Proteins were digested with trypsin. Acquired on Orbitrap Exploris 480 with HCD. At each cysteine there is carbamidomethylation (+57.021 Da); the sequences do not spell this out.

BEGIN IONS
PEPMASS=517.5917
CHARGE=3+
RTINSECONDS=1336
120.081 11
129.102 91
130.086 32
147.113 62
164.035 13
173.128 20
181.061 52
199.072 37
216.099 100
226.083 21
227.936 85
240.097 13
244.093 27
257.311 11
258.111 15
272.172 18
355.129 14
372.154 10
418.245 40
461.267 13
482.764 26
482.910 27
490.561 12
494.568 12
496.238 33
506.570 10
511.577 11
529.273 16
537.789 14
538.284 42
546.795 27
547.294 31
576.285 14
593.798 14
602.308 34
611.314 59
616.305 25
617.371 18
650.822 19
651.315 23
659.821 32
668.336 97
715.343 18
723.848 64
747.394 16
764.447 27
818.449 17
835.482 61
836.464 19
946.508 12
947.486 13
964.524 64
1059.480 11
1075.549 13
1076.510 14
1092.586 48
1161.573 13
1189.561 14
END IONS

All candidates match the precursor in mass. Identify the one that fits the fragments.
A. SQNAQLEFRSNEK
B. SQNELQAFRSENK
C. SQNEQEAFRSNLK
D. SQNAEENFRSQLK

Result: C, SQNEQEAFRSNLK. How many b and y ions does each candidate match? 5 for A, 7 for B, 13 for C and 4 for D.

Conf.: very strong
Fragment assignments:
- imm(F), 120.081
- y1-H2O, 129.102
- y1-NH3, 130.086
- y1, 147.113
- b2-NH3, 199.072
- b2, 216.099
- int. NE-H2O, 226.083
- int. EQ-H2O, 240.097
- int. NE, 244.093
- int. EQ, 258.111
- int. QNE, 372.154
- y7^2+, 418.245
- y4, 461.267
- y8^2+, 482.764
- y9-H2O^2+, 537.789
- y9-NH3^2+, 538.284
- y9^2+, 546.795
- y9^2+ 13C, 547.294
- y10-H2O^2+, 602.308
- y10^2+, 611.314
- y5, 617.371
- y11-NH3^2+, 659.821
- y11^2+, 668.336
- y12-NH3^2+, 723.848
- y6, 764.447
- y7-NH3, 818.449
- y7, 835.482
- y8-H2O, 946.508
- y8-NH3, 947.486
- y8, 964.524
- y9-NH3, 1075.549
- y9, 1092.586